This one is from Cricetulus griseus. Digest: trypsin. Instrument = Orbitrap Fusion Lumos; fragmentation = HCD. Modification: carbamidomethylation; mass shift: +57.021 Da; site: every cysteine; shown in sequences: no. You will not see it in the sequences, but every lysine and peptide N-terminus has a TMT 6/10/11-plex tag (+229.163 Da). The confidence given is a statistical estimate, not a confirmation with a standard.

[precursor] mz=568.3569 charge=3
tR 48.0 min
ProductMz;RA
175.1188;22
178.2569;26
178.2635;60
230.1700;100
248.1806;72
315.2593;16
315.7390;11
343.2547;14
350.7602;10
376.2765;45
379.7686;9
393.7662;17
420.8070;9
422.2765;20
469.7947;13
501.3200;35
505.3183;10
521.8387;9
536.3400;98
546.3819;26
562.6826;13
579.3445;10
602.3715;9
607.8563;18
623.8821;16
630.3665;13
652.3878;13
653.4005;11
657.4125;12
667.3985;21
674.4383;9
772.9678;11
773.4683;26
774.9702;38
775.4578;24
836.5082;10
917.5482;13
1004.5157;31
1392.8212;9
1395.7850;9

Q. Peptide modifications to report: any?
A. Negative.

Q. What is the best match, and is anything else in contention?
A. KAQGWQGLK
Assignment confidence: very strong, 99%

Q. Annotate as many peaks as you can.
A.
230.1700 → whole tag
376.2765 → y1
546.3819 → y3
422.2765 → b4²⁺
607.8563 → b7²⁺
393.7662 → b3²⁺
917.5482 → y6
562.6826 → prec-NH3³⁺
657.4125 → y4-NH3
579.3445 → b6²⁺
674.4383 → y4

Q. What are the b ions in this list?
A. b3, b4, b6 and b7.

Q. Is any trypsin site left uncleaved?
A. Yes, 1; the enzyme did not cut after K1.

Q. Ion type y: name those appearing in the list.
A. y1, y3, y4 and y6.